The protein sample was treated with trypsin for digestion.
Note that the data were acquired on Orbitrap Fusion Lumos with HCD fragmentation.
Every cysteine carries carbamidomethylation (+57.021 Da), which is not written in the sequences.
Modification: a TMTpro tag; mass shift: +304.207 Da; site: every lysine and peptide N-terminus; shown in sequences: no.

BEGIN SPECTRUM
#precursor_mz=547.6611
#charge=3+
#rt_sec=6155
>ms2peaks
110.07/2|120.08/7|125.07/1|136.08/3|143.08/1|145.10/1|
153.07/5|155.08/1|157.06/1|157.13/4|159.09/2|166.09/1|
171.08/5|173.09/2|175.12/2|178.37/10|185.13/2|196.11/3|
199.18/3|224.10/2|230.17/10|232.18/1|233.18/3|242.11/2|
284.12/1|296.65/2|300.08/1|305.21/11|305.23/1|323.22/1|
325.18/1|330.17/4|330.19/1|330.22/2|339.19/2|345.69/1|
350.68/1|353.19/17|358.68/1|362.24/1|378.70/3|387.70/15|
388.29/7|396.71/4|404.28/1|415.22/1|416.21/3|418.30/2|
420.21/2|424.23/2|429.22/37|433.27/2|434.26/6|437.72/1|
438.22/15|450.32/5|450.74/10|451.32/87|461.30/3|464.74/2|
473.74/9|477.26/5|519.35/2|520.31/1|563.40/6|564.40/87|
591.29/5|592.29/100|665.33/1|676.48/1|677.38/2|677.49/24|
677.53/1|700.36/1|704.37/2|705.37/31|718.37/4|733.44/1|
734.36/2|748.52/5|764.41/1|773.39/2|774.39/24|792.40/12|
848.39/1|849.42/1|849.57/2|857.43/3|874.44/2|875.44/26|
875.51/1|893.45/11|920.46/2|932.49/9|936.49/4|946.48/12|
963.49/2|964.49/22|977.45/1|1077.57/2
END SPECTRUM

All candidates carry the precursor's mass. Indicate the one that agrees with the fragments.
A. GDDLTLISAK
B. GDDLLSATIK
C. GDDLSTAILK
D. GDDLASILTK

Answer: C (GDDLSTAILK).

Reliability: confident, 99%
Peak annotations:
145.10 → int(TA-CO)
155.08 → int(TA-H2O)
157.13 → int(AI-CO)
173.09 → int(TA)
185.13 → int(AI)
305.21 → whole tag
362.24 → b1
451.32 → y1
477.26 → b2
564.40 → y2
592.29 → b3
677.38 → a4
677.49 → y3
705.37 → b4
748.52 → y4
764.41 → a5
774.39 → b5-H2O
792.40 → b5
849.57 → y5
875.44 → b6-H2O
893.45 → b6
936.49 → a7
946.48 → b7-H2O
964.49 → b7
1077.57 → b8